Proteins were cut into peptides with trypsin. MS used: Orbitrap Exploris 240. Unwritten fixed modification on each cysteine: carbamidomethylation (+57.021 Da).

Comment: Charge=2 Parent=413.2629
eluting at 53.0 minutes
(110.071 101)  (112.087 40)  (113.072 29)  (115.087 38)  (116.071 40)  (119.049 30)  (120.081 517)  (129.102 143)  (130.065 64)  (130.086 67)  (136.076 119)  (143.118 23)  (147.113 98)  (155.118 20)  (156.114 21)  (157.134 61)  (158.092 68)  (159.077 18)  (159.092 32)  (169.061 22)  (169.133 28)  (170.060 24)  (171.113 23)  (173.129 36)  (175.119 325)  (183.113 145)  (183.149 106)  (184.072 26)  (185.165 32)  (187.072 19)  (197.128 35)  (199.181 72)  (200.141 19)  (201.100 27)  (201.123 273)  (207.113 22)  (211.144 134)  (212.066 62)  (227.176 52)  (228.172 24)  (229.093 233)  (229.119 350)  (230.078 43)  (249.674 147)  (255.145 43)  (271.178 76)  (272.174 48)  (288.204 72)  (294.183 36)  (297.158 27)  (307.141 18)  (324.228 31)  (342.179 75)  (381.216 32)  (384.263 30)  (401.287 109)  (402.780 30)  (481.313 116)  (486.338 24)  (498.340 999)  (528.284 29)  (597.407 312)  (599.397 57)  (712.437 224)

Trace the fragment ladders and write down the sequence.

The precursor ion at m/z 413.2629 carries charge 2+, so its neutral mass is 824.511 Da.

y ions in order from the C-terminus, measured from water plus a proton (19.018):
y1 175.119: +156.101 = R
y2 288.204: +113.085 = L/I
y3 401.287: +113.083 = L/I
y4 498.340: +97.053 = P
y5 597.407: +99.067 = V
y6 712.437: +115.030 = D
Subtract the last y ion from the whole peptide (MH+): 113.08 = L/I

Peptide matched to the spectrum: LDVPLLR, computed mass 824.512 Da. These steps cannot tell L from I.

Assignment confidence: confident, 99%
Peaks accounted for: [(498.340, "y4"), (229.119, "b2"), (175.119, "y1"), (597.407, "y5"), (201.123, "a2"), (712.437, "y6"), (249.674, "y4++"), (211.144, "internal PL"), (481.313, "y4-NH3"), (401.287, "y3"), (183.149, "internal PL-CO"), (271.178, "y2-NH3"), (288.204, "y2"), (199.181, "internal LL-CO"), (158.092, "y1-NH3"), (227.176, "internal LL"), (112.087, "immonium R-NH3"), (197.128, "internal VP"), (324.228, "internal PLL"), (384.263, "y3-NH3"), (169.133, "internal VP-CO")]